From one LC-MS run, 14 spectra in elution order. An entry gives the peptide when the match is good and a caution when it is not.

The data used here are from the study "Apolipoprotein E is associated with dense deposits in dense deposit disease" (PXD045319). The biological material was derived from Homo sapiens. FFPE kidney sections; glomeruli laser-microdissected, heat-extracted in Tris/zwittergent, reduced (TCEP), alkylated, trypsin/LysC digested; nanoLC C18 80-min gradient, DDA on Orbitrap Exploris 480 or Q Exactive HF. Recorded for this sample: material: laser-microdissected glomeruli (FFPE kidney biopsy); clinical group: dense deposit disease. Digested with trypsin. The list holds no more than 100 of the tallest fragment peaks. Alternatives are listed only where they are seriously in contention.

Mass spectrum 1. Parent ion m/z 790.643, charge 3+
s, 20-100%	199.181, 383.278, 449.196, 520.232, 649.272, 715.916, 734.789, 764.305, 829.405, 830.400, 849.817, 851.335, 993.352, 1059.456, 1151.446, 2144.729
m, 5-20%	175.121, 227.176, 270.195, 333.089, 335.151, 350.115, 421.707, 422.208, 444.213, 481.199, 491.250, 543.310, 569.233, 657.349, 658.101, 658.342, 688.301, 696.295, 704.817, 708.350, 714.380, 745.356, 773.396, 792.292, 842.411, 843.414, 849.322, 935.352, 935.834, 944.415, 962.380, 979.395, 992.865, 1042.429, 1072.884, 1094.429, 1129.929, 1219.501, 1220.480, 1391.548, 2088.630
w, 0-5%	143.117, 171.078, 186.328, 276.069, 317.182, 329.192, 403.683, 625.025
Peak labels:
y1 +R: 175.121
y2 +C[+57.0215]: 335.151
y3 +N: 449.196
y4 +A: 520.232
y5 +E: 649.272
y6 +D: 764.305
y7 +S: 851.335
y8 +Q: 979.395
y9 +D: 1094.429
y10 +G: 1151.446
b2 +RL: 270.195
b3 +L: 383.278
b4 +C[+57.0215]: 543.310
b5 +N: 657.349
b6 +G: 714.380
b7 +D: 829.405
b8 +N[+0.9840]: 944.415
b9 +D: 1059.456
b10 +C[+57.0215]: 1219.501
b12 +GD: 1391.548
y8-NH3: 962.380
y8-H2O²⁺: 481.199
b9-NH3: 1042.429
int(LL-CO): 199.181
int(LL): 227.176
int(DC[+57.0215]): 276.069
int(DC[+57.0215]G): 333.089
Leading candidate: RLLC[+57.0215]NGDN[+0.9840]DC[+57.0215]GDQSDEANC[+57.0215]R
Probability correct: 85%
Could also be: RLLC[+57.0215]N[+0.9840]GDNDC[+57.0215]GDQSDEANC[+57.0215]R (10%)
Intensity explained: 59%; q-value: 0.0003; Observed mass: 2368.907 Da; Order not fixed by the main ion series: R1-L2

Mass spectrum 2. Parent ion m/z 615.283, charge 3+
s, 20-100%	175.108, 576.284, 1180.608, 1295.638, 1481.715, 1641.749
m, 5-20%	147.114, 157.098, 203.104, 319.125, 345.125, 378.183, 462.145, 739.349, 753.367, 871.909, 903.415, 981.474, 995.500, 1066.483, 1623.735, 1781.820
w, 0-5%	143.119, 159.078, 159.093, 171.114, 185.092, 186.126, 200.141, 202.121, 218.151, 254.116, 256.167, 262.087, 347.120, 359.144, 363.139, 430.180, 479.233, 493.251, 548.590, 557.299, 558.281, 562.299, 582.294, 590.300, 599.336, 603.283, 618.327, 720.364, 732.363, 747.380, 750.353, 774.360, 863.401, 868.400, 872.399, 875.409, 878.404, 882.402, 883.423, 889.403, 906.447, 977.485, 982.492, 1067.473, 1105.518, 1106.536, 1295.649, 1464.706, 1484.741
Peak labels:
y1 +K: 147.114
y2 +A: 218.151
y3 +C[+57.0215]: 378.183
y4 +T: 479.233
y5 +P: 576.284
y6 +Y: 739.349
y7 +E: 868.400
y8 +L: 981.474
y9²⁺ +K[+14.0157]: 562.299
y10 +G: 1180.608
y11 +D: 1295.638
y12 +W: 1481.715
y13 +C[+57.0215]: 1641.749
y14²⁺ +T: 871.909
b2 +TT: 203.104
b3 +C[+57.0215]: 363.139
b9: 1105.518
y2-H2O: 200.141
y5-H2O: 558.281
y10-NH3²⁺: 582.294
y12-NH3: 1464.706
y12-H2O²⁺: 732.363
y13-H2O: 1623.735
b2-H2O: 185.092
b3-H2O: 345.125
a2: 175.108
int(TC[+57.0215]): 262.087
int(C[+57.0215]W-CO): 319.125
int(C[+57.0215]W): 347.120
int(PTC[+57.0215]A): 430.180
int(C[+57.0215]WD): 462.145
imm W: 159.093
Leading candidate: TTC[+57.0215]WDGK[+14.0157]LEYPTC[+57.0215]AK
Probability correct: 50%
Could also be: TTC[+57.0215]WDGKLE[+14.0157]YPTC[+57.0215]AK (35%)
Observed mass: 1842.827 Da

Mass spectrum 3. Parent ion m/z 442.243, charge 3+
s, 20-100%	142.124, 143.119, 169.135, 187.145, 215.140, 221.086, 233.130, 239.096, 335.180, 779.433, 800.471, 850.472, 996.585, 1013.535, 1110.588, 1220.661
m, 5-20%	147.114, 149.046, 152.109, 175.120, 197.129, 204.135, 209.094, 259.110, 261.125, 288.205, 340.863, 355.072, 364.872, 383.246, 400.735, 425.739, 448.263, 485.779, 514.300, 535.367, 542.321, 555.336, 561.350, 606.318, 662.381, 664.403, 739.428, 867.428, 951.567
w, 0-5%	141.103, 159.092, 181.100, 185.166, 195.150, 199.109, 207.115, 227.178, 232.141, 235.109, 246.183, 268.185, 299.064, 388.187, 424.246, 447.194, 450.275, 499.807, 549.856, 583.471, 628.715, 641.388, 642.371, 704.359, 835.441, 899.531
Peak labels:
y1 +K: 147.114
y2 +V: 246.183
y4 +FK[+14.0157]: 535.367
y4²⁺: 268.185
y5 +E: 664.403
y6 +D: 779.433
y7 +A: 850.472
y7²⁺: 425.739
y8 +Y: 1013.535
y9 +P: 1110.588
y10²⁺ +T: 606.318
b2 +LT: 215.140
b2-H2O: 197.129
a2: 187.145
int(TP-H2O): 181.100
int(TP): 199.109
int(YA-CO): 207.115
int(PY-CO): 233.130
int(YA): 235.109
int(PY): 261.125
Leading candidate: LTPYADEFK[+14.0157]VK
Probability correct: 85%
Intensity explained: 50%; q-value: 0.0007; Observed mass: 1323.707 Da; Order not fixed by the main ion series: F8-K9

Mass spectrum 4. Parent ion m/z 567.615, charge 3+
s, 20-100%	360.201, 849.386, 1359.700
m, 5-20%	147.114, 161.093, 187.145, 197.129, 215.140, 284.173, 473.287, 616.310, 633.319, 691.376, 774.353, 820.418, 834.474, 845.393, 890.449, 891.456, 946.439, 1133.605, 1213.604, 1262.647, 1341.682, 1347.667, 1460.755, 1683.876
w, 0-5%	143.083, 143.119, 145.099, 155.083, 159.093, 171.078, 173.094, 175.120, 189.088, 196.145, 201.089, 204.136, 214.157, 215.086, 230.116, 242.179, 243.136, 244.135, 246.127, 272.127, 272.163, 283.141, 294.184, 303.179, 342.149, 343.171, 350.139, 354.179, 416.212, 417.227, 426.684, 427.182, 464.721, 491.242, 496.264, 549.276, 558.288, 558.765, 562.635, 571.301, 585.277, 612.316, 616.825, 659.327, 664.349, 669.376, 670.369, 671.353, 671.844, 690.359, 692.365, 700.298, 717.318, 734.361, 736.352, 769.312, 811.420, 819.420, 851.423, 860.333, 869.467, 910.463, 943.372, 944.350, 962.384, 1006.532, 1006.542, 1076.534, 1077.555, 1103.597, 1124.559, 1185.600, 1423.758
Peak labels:
y1 +K: 147.114
y2 +H: 284.173
y4 +TW: 571.301
y5 +V: 670.369
y7 +AQ: 869.467
y8 +H: 1006.532
y9 +A: 1077.555
y11 +GQ: 1262.647
y12 +P: 1359.700
b3 +C[+39.9949]VV: 342.149
y12-H2O: 1341.682
y12-H2O²⁺: 671.353
y12-NH3²⁺: 671.844
a2: 215.086
int(PGQ): 283.141
int(PGQA): 354.179
int(PGQAH): 491.242
imm W: 159.093
Leading candidate: C[+39.9949]VVPGQAHAQVTWHK
Probability correct: 70%
Observed mass: 1699.823 Da

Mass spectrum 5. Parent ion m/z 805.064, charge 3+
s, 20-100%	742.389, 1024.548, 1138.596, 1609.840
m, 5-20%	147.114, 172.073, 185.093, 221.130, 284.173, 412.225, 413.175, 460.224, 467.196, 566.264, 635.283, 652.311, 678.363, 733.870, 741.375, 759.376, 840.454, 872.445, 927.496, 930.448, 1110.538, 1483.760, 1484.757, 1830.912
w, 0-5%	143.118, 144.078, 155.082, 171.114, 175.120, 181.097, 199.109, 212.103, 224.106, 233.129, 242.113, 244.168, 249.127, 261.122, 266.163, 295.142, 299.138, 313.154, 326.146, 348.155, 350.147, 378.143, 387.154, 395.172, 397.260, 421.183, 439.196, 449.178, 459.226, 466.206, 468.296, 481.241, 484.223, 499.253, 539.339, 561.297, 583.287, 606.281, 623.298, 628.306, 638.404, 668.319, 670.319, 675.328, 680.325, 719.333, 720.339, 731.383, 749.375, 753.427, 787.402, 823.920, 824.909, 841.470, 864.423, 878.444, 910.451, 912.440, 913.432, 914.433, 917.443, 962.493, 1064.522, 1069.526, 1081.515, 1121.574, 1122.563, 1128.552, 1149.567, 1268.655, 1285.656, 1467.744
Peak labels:
y1 +K: 147.114
y2 +H: 284.173
y3 +L: 397.260
y4 +A: 468.296
y5 +A: 539.339
y6 +V: 638.404
y7 +D: 753.427
y8 +S: 840.454
y9 +S: 927.496
y10 +P: 1024.548
y11 +N: 1138.596
y12 +F: 1285.656
y14 +PT: 1483.760
y14²⁺: 742.389
y15²⁺ +Y: 823.920
y16²⁺ +P: 872.445
y17 +S: 1830.912
y22²⁺: 1121.574
b2 +[+57.0215]-GG: 172.073
b4 +PG: 326.146
b5 +S: 413.175
b6 +A: 484.223
b7 +V: 583.287
b8 +S: 670.319
b10 +PY: 930.448
b12 +PT: 1128.552
y2-H2O: 266.163
y8-NH3²⁺: 412.225
y9-NH3: 910.451
y11-NH3²⁺: 561.297
y12-NH3: 1268.655
y14-NH3²⁺: 733.870
y21-NH3²⁺: 1064.522
b5-H2O: 395.172
b6-H2O: 466.206
b8-H2O: 652.311
b9-H2O: 749.375
b10-H2O: 912.440
b12-H2O: 1110.538
a2: 144.078
int(AV-CO): 143.118
int(GP): 155.082
int(AV): 171.114
int(PT-H2O): 181.097
int(SP): 185.093
int(PT): 199.109
int(NP): 212.103
int(TF-CO): 221.130
int(PGS-H2O): 224.106
int(PGS): 242.113
int(TF): 249.127
int(NPS): 299.138
int(PGSA): 313.154
int(SPY): 348.155
int(PSSD): 387.154
int(PYPT): 459.226
int(PTFN): 460.224
int(PGSAVS): 499.253
int(PYPTFN): 720.339
y14 13C: 1484.757
Leading candidate: [+57.0215]-GGPGSAVSPYPTFNPSSDVAALHK
Probability correct: 70%
Observed mass: 2412.170 Da

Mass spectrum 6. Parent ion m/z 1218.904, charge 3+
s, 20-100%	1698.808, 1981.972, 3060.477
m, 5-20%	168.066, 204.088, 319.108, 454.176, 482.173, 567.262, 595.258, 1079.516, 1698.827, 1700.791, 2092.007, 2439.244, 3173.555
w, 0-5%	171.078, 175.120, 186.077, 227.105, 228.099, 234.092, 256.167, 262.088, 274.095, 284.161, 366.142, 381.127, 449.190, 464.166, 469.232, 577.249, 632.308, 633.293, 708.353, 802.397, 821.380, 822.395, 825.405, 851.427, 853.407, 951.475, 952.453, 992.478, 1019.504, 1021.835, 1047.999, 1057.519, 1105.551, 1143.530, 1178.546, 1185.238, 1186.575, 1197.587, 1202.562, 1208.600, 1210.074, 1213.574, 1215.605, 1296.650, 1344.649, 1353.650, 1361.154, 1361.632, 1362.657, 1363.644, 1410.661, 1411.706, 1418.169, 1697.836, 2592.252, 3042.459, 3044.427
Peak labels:
y1 +R: 175.120
y3 +NC[+57.0215]: 449.190
y9: 1019.504
y10 +H[+57.0215]: 1213.574
y14: 1698.808
y17 +PSV: 1981.972
y20²⁺ +YVQ: 1186.575
y22 +YG: 2592.252
y23²⁺ +E: 1361.154
y26 +PEL: 3060.477
y27 +I: 3173.555
b2 +TC[+57.0215]: 262.088
b3 +G: 319.108
b4 +Y: 482.173
b5 +I: 595.258
y18-H2O: 2092.007
y26-H2O: 3042.459
b4-H2O: 464.166
b5-H2O: 577.249
a2: 234.092
a4: 454.176
a5: 567.262
int(PE): 227.105
int(PSV): 284.161
int(C[+57.0215]GY): 381.127
int(PELE): 469.232
Leading candidate: TC[+57.0215]GYIPELEYGYVQPSVPPYQH[+57.0215]GVSVEVNC[+57.0215]R
Probability correct: 35%
Observed mass: 3653.690 Da

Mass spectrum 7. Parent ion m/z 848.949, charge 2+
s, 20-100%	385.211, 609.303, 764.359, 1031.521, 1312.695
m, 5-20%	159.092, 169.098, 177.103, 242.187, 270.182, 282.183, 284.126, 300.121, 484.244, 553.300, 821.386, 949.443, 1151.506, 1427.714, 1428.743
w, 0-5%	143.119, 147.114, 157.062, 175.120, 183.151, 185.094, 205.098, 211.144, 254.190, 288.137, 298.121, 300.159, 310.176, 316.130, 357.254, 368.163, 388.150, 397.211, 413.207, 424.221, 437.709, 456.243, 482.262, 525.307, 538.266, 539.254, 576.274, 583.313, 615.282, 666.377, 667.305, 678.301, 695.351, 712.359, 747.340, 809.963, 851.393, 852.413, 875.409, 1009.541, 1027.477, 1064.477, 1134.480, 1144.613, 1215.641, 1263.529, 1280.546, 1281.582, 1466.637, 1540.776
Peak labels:
y1 +R: 175.120
y5: 609.303
y7 +PD: 821.386
y9 +PI: 1031.521
y10 +I: 1144.613
y11 +A: 1215.641
y12 +P: 1312.695
y13 +D: 1427.714
b2 +[+57.0215]-VL: 270.182
b3 +D: 385.211
b4 +P: 482.262
b5 +A: 553.300
b6 +I: 666.377
a2: 242.187
a5: 525.307
int(PA): 169.098
int(IP-CO): 183.151
int(IP): 211.144
int(PAI): 282.183
int(DPA): 284.126
int(LDPA): 397.211
Leading candidate: [+57.0215]-VLDPAIPIPDPYSSR
Probability correct: 75%
Observed mass: 1695.883 Da

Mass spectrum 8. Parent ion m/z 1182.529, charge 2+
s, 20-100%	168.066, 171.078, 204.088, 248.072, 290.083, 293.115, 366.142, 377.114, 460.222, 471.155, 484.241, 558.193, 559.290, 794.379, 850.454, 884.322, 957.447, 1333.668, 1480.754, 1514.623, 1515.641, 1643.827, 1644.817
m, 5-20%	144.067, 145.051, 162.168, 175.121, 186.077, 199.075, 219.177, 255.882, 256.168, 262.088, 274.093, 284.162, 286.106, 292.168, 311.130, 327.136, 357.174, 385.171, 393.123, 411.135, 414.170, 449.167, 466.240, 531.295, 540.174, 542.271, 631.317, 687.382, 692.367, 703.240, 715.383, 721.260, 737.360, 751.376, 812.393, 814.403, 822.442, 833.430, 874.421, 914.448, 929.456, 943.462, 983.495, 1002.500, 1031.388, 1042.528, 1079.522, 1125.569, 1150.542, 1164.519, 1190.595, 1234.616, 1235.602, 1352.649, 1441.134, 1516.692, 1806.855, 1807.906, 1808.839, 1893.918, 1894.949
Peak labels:
y2 +EY: 311.130
y3 +C[+57.0215]: 471.155
y4 +S: 558.193
y5 +Y: 721.260
y6 +Y: 884.322
y7 +F: 1031.388
y12: 1514.623
b2 +YK: 292.168
b6: 751.376
b7 +V: 850.454
b11: 1234.616
b12 +V: 1333.668
b13 +F: 1480.754
b14 +Y: 1643.827
b15 +Y: 1806.855
b16 +S: 1893.918
y2-H2O: 293.115
y4-H2O: 540.174
y5-H2O: 703.240
b7-NH3: 833.430
int(SC[+57.0215]E): 377.114
int(PTGE): 385.171
int(YSC[+57.0215]-H2O): 393.123
int(YSC[+57.0215]): 411.135
int(YYS): 414.170
int(PFSQ): 460.222
int(PTGEV): 484.241
int(PFSQV): 559.290
int(PTGEVF): 631.317
b14 13C: 1644.817
Leading candidate: YKPFSQVPTGEVFYYSC[+57.0215]EY
Probability correct: 99%
Intensity explained: 50%; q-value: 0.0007; Observed mass: 2363.043 Da; Order not fixed by the main ion series: Y1-K2, P3-Q6, P8-E11, E18-Y19

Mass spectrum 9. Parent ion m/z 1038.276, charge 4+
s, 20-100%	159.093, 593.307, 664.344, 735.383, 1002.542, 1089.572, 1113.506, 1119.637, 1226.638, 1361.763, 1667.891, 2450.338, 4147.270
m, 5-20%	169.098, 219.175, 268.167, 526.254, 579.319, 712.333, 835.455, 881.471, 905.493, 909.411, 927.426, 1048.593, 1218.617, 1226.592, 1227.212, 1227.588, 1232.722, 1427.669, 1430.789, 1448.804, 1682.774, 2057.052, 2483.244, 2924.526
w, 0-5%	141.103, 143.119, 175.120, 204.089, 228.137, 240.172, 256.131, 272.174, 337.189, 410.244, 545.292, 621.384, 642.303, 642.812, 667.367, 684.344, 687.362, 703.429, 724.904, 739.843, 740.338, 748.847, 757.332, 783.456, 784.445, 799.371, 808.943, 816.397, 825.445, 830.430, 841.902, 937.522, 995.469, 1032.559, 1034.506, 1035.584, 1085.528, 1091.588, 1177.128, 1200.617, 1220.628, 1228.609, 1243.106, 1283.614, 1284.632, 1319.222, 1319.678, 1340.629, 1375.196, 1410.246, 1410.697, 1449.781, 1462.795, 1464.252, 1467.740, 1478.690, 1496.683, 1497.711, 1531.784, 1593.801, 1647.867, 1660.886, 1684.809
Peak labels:
y1 +R: 175.120
y5: 593.307
y6 +A: 664.344
y7 +A: 735.383
y9 +AV: 905.493
y10 +P: 1002.542
y11 +S: 1089.572
y11²⁺: 545.292
y12 +E: 1218.617
y17: 1667.891
y24: 2450.338
y29: 2924.526
b2 +[+57.0215]-LP: 268.167
b4 +EE: 526.254
b5 +W: 712.333
b6 +S: 799.371
b7 +Q: 927.426
b8 +W: 1113.506
b9 +L: 1226.592
b10 +G: 1283.614
b11 +G: 1340.629
b12 +S: 1427.669
b21: 2483.244
y12-H2O: 1200.617
y17-H2O²⁺: 825.445
b7-H2O: 909.411
b13-H2O: 1496.683
b14-H2O: 1682.774
a1: 143.119
a2: 240.172
a5: 684.344
int(PA-CO): 141.103
int(PA): 169.098
int(LGG): 228.137
int(SPA): 256.131
int(PPAA): 337.189
int(PAVAA): 410.244
int(PPAAIE): 579.319
imm W: 159.093
b9 13C: 1227.588
Leading candidate: [+57.0215]-LPEEWSQWLGGSSWPGYVRPLPPAAIESPAVAAPAYSR
Probability correct: 70%
Observed mass: 4149.075 Da

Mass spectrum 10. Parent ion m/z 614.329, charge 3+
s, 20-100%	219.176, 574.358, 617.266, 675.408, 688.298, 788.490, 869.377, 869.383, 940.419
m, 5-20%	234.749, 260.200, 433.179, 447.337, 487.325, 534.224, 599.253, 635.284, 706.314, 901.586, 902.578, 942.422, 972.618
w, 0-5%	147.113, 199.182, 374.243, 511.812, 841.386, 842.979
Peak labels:
y1 +K: 147.113
y2 +L: 260.200
y3 +N: 374.243
y4 +L: 487.325
y5 +S: 574.358
y6 +T: 675.408
y7 +L: 788.490
y8 +L: 901.586
y9 +A: 972.618
b3 +[+57.0215]-M[+15.9949]VE: 433.179
b4 +T: 534.224
b5 +T: 635.284
b6 +A: 706.314
b7 +Y: 869.377
b8 +A: 940.419
b5-H2O: 617.266
b6-H2O: 688.298
a7: 841.386
Leading candidate: [+57.0215]-M[+15.9949]VETTAYALLTSLNLK
Probability correct: 75%
Observed mass: 1839.965 Da

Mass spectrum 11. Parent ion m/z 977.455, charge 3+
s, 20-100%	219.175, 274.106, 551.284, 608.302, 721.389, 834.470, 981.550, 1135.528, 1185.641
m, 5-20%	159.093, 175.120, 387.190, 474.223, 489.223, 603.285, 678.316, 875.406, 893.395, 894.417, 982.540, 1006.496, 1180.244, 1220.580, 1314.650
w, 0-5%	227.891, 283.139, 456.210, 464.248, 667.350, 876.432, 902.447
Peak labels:
y1 +R: 175.120
y4 +TTS: 464.248
y5 +S: 551.284
y6 +G: 608.302
y7 +I: 721.389
y8 +L: 834.470
y9 +F: 981.550
y11 +GF: 1185.641
y12 +E: 1314.650
b2 +[+57.0215]-TD: 274.106
b3 +L: 387.190
b4 +S: 474.223
b6 +FG: 678.316
b8 +SQ: 893.395
b9 +I: 1006.496
b10 +E: 1135.528
y22-NH3²⁺: 1220.580
b4-H2O: 456.210
b5-H2O: 603.285
b8-H2O: 875.406
Leading candidate: [+57.0215]-TDLSFGSQIEFSC[+57.0215]SEGFFLIGSTTSR
Probability correct: 75%
Observed mass: 2929.343 Da

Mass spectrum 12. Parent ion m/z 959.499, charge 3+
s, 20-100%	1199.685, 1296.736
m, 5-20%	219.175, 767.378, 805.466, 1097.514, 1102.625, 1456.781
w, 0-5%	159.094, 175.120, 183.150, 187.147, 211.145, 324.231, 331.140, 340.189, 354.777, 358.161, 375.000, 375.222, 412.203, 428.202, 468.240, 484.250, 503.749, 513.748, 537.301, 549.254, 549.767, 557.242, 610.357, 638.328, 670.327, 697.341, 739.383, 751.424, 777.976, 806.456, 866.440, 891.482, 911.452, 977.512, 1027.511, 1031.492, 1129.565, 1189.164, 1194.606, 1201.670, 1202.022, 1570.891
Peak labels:
y1 +R: 175.120
y7: 805.466
y10 +PSI: 1102.625
y11 +P: 1199.685
y12 +P: 1296.736
y13 +C[+57.0215]: 1456.781
b2 +[+57.0215]-WS: 331.140
b3 +P: 428.202
b4 +E: 557.242
b5 +L: 670.327
b6 +P: 767.378
b7 +V: 866.440
b9 +C[+57.0215]A: 1097.514
a6: 739.383
int(LP-CO): 183.150
int(LP): 211.145
int(PII): 324.231
int(PEL): 340.189
imm W: 159.094
Leading candidate: [+57.0215]-WSPELPVC[+57.0215]APIIC[+57.0215]PPPSIPTFATLR
Probability correct: 75%
Observed mass: 2875.475 Da

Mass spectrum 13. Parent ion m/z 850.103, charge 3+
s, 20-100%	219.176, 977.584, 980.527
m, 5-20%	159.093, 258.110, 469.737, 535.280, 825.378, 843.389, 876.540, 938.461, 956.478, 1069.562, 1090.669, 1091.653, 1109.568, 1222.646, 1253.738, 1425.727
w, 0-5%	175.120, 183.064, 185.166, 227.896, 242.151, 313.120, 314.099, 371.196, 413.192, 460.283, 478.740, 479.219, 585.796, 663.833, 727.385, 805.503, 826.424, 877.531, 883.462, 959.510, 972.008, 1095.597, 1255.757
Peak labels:
y1 +R: 175.120
y5: 727.385
y7 +GV: 883.462
y8 +P: 980.527
y9 +E: 1109.568
y10 +L: 1222.646
b8: 843.389
b9 +I: 956.478
b10 +I: 1069.562
b8-H2O: 825.378
b9-H2O: 938.461
int(IQ): 242.151
int(QE): 258.110
int(IQE): 371.196
Leading candidate: [+57.0215]-VPGDQTSTIIQELEPGVEYFIR
Probability correct: 25%
Observed mass: 2547.287 Da

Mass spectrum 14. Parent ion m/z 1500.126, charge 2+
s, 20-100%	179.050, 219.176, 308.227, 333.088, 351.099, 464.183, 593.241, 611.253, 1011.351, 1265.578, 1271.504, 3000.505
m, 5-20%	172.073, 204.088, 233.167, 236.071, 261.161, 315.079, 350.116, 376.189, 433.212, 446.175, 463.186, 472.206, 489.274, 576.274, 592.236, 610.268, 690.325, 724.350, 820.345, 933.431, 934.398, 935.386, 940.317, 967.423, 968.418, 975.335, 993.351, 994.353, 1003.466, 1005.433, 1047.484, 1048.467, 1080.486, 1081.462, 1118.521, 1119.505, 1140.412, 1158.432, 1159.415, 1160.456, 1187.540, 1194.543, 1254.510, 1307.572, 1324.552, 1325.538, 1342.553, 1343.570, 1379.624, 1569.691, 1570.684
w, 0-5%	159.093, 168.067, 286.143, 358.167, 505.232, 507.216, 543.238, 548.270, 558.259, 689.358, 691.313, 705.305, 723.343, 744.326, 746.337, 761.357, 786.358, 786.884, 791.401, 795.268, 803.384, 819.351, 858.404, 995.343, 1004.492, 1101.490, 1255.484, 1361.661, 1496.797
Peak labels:
y1 +C[+57.0215]: 179.050
y2 +G: 236.071
y3 +N[+0.9840]: 351.099
y4 +L: 464.183
y5 +F: 611.253
y6 +I: 724.350
y8 +ED: 968.418
b8: 940.317
b9 +A: 1011.351
b10 +F: 1158.432
b11 +L: 1271.504
b12 +A: 1342.553
b14 +NL: 1569.691
y3-H2O: 333.088
y4-H2O: 446.175
b9-H2O: 993.351
b10-H2O: 1140.412
b12-H2O: 1324.552
b12-NH3: 1325.538
int(FL-CO): 233.167
int(FL): 261.161
int(LN[+0.9840]G): 286.143
int(DIF): 376.189
int(FLN[+0.9840]G): 433.212
int(DEFA): 463.186
int(NLDE): 472.206
int(DIFL): 489.274
int(LDEF): 505.232
b14 13C: 1570.684
Leading candidate: DTTC[+57.0215]SSC[+57.0215]QAFLANLDEFAEDIFLN[+0.9840]GC[+57.0215]
Probability correct: 90%
Intensity explained: 54%; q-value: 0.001; Observed mass: 2998.237 Da; Order not fixed by the main ion series: D1-Q8, N13-L14, D15-A18, E19-D20